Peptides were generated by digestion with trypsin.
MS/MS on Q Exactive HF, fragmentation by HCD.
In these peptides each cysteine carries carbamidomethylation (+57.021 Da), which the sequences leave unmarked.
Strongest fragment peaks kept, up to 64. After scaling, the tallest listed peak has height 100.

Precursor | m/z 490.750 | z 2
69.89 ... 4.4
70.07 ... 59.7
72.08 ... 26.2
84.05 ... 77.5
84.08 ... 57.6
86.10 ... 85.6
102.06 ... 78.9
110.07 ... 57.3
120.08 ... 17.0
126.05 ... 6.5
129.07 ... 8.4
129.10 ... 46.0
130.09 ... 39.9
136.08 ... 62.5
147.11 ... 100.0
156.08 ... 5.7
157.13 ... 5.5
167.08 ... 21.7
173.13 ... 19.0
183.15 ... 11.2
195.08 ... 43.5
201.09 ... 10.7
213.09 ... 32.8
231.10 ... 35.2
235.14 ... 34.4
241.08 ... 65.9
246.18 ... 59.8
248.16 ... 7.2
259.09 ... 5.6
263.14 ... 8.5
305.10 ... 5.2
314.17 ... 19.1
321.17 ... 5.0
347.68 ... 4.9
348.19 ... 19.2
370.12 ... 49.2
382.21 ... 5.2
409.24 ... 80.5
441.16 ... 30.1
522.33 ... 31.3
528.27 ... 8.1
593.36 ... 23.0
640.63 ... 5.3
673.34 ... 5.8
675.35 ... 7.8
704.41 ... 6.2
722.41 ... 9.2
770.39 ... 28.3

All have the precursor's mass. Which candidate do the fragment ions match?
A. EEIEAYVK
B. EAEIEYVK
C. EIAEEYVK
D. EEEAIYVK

D (EEEAIYVK).

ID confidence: 99%
Interpreted peaks:
mz,ion
72.08,imm(V)
84.05,imm(E-H2O)
84.08,imm(K-NH3)
86.10,imm(L/I)
102.06,a1
129.10,y1-H2O
130.09,y1-NH3
136.08,imm(Y)
147.11,y1
201.09,internal EA
231.10,a2
235.14,internal YV-CO
241.08,b2-H2O
246.18,y2
259.09,b2
263.14,internal YV
314.17,internal EAI
348.19,internal AIY
370.12,b3-H2O
409.24,y3
441.16,b4-H2O
522.33,y4
593.36,y5
722.41,y6